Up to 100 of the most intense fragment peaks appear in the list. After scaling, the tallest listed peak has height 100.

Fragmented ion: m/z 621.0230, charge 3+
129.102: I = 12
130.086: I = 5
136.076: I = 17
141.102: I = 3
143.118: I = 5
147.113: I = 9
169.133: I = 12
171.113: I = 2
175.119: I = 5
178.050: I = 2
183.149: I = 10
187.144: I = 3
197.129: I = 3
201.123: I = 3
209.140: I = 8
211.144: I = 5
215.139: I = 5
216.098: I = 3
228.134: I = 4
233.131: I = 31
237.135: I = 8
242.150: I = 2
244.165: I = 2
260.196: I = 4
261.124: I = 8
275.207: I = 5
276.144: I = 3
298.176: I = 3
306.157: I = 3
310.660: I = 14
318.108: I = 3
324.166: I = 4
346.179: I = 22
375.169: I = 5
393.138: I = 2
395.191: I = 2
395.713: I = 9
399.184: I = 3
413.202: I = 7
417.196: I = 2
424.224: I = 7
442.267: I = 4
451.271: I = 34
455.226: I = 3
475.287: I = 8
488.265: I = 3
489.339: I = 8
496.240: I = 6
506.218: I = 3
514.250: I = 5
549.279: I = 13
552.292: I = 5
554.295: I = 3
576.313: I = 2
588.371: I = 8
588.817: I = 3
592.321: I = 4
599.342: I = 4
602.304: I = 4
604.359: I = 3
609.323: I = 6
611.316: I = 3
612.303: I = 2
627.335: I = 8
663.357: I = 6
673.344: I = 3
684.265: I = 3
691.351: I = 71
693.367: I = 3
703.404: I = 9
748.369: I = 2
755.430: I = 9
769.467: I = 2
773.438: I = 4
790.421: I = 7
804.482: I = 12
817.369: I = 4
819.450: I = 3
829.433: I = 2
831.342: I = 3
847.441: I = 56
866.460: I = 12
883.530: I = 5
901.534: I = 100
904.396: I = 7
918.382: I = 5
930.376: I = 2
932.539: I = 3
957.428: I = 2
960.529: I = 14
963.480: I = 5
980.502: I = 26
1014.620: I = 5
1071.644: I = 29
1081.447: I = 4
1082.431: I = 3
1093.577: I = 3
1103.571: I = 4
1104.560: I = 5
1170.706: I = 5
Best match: HVSPAGAAVGLPLSDTLKK (99%)
PTMs: none
Mass error: +0.1 ppm
Matched intensity: 65%
Bonds covered: 12 of 18
From protein: Phosphoribosylaminoimidazolecarboxamide formyltransferase/IMP cyclohydrolase (purH_2, D8E024)
Residues: 68-86
Observed mass: 1860.047 Da
Residues whose order the peaks leave open: H1-V2, P4-G6, L13-D15, T16-L17
Peak assignments:
129.10 → y1-H2O
130.09 → y1-NH3
143.12 → internal AV-CO
147.11 → y1
171.11 → internal AV
183.15 → internal LP-CO
187.14 → internal TL-CO
197.13 → internal TL-H2O
201.12 → internal LS
209.14 → a2
211.14 → internal LP
215.14 → internal TL
228.13 → internal AVG
237.14 → b2
242.15 → internal AAV
275.21 → y2
298.18 → internal PLS
306.16 → b3-H2O
310.66 → b7 2+
324.17 → b3
346.18 → b8 2+
395.71 → b9 2+
413.20 → internal PLSD
417.20 → internal LSDT
424.22 → b10 2+
442.27 → y8-H2O 2+
451.27 → y8 2+
489.34 → y4
514.25 → internal PLSDT
549.28 → b6
602.30 → b7-H2O
627.34 → internal PLSDTL
663.36 → a8
673.34 → b8-H2O
691.35 → b8
790.42 → b9
804.48 → y7
819.45 → a10
829.43 → b10-H2O
847.44 → b10
883.53 → y8-H2O
901.53 → y8
960.53 → b11
1014.62 → y9
1071.64 → y10
1170.71 → y11

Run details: This one is from Segatella baroniae B14. Recorded for this sample: strain: B14; material: cells; medium: M2-B. enzyme=trypsin. The spectra come from Q Exactive HF, and fragmentation was by HCD.